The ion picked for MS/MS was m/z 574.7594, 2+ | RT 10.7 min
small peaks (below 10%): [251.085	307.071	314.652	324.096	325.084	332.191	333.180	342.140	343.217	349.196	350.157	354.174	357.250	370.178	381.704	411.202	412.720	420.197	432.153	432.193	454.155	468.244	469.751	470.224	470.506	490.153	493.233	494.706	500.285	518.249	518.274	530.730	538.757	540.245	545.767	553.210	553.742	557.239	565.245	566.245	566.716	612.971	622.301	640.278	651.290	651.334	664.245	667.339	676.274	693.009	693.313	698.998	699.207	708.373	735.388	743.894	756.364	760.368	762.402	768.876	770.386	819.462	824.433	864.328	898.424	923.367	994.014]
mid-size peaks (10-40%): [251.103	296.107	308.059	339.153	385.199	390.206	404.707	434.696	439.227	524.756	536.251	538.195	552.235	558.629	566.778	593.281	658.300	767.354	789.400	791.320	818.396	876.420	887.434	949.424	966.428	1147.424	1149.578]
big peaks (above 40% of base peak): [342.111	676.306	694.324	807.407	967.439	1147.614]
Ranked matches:
  AGAQAHGTIC[Carbamidomethyl]Y (very strong)
Intensity explained: 36% | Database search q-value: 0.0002 | Protein's organism: Akkermansia muciniphila | Measured neutral mass: 1147.504 Da | Specificity: one end was not made by the enzyme
Labelled peaks: [(339.153, "b8-17^2"), (342.111, "y2"), (432.193, "int GTIC[Carbamidomethyl]"), (518.249, "b6-18"), (530.730, "y10-17^2"), (536.251, "b6"), (566.245, "parent-17^2"), (593.281, "b7"), (676.306, "b8-18"), (694.324, "b8"), (789.400, "b9-18"), (807.407, "b9"), (949.424, "y8"), (967.439, "b10")]

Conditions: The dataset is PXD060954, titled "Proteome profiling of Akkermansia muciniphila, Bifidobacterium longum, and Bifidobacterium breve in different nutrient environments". The sample was prepared from Akkermansia muciniphila ATCC BAA-835. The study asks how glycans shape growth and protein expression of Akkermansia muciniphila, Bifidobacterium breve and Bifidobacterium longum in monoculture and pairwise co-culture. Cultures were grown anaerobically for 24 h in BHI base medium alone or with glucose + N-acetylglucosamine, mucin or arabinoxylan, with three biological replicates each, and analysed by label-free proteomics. Sample conditions: strain: ATCC BAA-835; treatment: monoculture; medium: BHI base medium; material: cell pellet; time: 24 h. The digesting enzyme was trypsin. MS used: timsTOF Pro.